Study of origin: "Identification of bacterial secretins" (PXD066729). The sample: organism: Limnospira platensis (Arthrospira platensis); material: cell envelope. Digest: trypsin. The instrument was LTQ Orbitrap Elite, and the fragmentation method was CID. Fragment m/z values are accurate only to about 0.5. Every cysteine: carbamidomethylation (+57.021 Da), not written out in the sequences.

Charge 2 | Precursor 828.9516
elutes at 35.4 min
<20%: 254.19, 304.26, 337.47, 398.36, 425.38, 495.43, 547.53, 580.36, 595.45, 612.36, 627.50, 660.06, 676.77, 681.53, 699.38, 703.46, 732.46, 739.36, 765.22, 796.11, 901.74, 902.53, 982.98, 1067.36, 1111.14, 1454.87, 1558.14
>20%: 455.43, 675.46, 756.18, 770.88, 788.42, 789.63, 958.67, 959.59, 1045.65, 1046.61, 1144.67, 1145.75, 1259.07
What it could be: {"GQTLIVSGIIQDQER": "99%"}
Modified residues: none
Theoretical neutral mass: 1655.8842 Da
Error: +2.7 ppm
Termini: one end was not made by the enzyme
Peaks accounted for: y2 = 304.26; b5-H2O = 495.43; y4 = 547.53; b6-NH3 = 595.45; b6 = 612.36; y5 = 675.46; b7-H2O = 681.53; b7 = 699.38; b8-NH3 = 739.36; y6 = 788.42; y7 = 901.74; y8 = 958.67; y9 = 1045.65; y10 = 1144.67; y13-NH3 or a14 = 1454.87